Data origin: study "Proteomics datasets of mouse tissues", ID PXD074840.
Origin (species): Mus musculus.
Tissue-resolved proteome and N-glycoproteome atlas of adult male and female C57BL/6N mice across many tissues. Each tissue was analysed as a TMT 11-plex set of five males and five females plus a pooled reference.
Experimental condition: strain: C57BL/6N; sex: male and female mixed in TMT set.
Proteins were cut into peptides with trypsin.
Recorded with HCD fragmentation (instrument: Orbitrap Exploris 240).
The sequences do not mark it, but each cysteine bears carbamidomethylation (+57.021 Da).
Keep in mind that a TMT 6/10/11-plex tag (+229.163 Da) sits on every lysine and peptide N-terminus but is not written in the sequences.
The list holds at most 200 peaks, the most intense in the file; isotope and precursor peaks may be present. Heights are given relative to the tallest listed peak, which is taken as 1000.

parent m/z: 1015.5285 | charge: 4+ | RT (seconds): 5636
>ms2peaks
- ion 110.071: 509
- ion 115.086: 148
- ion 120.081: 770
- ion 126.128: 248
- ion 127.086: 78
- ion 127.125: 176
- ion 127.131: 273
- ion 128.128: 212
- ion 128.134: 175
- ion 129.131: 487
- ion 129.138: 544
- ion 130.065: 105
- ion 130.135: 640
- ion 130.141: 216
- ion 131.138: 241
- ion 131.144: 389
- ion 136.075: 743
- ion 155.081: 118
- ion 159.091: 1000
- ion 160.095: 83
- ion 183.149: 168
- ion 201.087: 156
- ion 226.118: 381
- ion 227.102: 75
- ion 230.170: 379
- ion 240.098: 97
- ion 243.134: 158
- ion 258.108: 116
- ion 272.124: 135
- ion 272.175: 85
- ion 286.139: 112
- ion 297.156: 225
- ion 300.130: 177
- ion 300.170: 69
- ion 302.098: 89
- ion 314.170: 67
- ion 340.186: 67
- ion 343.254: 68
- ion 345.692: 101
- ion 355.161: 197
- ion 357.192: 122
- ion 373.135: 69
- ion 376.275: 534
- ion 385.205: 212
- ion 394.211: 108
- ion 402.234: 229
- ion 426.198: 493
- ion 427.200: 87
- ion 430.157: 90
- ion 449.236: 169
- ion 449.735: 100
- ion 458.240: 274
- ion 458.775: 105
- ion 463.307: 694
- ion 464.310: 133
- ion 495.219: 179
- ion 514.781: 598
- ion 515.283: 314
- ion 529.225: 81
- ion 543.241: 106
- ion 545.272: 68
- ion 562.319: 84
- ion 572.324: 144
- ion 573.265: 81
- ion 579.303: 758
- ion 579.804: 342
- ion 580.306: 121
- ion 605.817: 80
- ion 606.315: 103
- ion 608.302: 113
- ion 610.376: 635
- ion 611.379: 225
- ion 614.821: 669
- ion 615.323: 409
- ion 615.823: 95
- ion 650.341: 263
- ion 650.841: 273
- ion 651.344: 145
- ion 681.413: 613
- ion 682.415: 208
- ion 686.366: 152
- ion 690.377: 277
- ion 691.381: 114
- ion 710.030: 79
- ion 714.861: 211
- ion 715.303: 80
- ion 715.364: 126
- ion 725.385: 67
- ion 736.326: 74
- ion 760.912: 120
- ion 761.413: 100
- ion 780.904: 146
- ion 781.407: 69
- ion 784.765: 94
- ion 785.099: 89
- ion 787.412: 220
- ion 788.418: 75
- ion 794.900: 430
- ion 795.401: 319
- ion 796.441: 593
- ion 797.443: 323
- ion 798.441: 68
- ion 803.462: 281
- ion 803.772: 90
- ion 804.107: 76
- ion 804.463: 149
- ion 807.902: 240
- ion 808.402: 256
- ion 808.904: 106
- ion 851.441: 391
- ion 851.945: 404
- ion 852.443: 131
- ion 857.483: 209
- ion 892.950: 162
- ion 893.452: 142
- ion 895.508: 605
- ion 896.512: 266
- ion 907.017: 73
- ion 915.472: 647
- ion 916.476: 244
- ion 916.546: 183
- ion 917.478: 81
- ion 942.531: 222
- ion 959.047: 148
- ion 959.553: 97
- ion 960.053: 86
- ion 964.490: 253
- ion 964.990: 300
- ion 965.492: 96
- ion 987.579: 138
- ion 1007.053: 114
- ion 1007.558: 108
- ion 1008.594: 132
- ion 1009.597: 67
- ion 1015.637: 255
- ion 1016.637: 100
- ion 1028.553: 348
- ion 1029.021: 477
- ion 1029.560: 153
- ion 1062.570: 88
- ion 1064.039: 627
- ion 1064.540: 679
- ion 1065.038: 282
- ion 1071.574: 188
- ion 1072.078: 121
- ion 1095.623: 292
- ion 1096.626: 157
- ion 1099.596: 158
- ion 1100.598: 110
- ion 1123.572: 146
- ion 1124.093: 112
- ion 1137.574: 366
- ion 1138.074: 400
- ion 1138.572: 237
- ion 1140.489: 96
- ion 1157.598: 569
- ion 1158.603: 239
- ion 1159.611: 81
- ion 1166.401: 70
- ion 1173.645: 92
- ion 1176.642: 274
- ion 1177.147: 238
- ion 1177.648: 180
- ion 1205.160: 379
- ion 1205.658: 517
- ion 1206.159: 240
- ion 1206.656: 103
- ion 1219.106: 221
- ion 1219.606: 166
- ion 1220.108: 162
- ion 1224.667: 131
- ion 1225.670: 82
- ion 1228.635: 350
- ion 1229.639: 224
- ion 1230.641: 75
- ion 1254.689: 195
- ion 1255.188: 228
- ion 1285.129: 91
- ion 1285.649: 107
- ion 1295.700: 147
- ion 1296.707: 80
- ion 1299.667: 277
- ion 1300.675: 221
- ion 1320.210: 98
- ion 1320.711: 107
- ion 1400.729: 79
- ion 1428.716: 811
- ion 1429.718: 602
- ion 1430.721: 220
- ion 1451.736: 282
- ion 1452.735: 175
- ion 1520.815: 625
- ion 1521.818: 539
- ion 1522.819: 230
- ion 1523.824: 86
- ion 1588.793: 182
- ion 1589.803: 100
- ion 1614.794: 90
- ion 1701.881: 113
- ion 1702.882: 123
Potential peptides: {"LGGDNTQLEAAEWLGLLGDEQVPQAESIVDAFSK": 0.99}
Mass error: -1.0 ppm; Share of listed intensity explained: 46%; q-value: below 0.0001; Source protein: Alpha-aminoadipic semialdehyde synthase, mitochondrial (Aass, Q99K67); Protein positions: 787-820; Stretches of unproven order: G2-D4, L14-V22, P23-Q24
Peak assignments: 159.091: immonium W, 1428.716: b12, 120.081: immonium F, 463.307: y2, 915.472: b7, 130.135: reporter ion, 610.376: y3, 1520.815: y12, 681.413: y4, 895.508: y6, 1429.718: b12 M+1, 796.441: y5, 1157.598: b9, 129.138: reporter ion, 1521.818: y12 M+1, 376.275: y1, 426.198: int. PQAE, 129.131: reporter ion, 131.144: reporter ion, 230.170: cleaved tag, 1228.635: b10, 1028.553: b8, 797.443: y5 M+1, 1095.623: y8, 1299.667: b11, 127.131: reporter ion, 896.512: y6 M+1, 126.128: reporter ion, 916.476: b7 M+1, 131.138: reporter ion, 1158.603: b9 M+1, 1522.819: y12 M+2, 297.156: int. PQA, 611.379: y3 M+1, 1229.639: b10 M+1, 1300.675: b11 M+1, 1430.721: b12 M+2, 787.412: b6, 130.141: reporter ion, 128.128: reporter ion, 385.205: int. LEAA, 682.415: y4 M+1, 127.125: reporter ion, 128.134: reporter ion, 1096.626: y8 M+1, 1029.560: b8 M+1, 686.366: b5, 1295.700: y10, 572.324: b4, 272.124: int. EAA, 464.310: y2 M+1, 1008.594: y7, 1224.667: y9, 357.192: int. WLG, 760.912: y12^2, 286.139: int. LGD, 761.413: y12^2 M+1, 430.157: int. GDEQ, 1614.794: b13, 302.098: int. GDE, 427.200: int. PQAE M+1, 1523.824: y12 M+3, 160.095: immonium W M+1, 1225.670: y9 M+1, 1159.611: b9 M+2, 917.478: b7 M+2, 1296.707: y10 M+1, 1400.729: a12, 1230.641: b10 M+2, 788.418: b6 M+1, 373.135: int. DEQ, 343.254: b1, 798.441: y5 M+2, 1009.597: y7 M+1, 314.170: int. LEA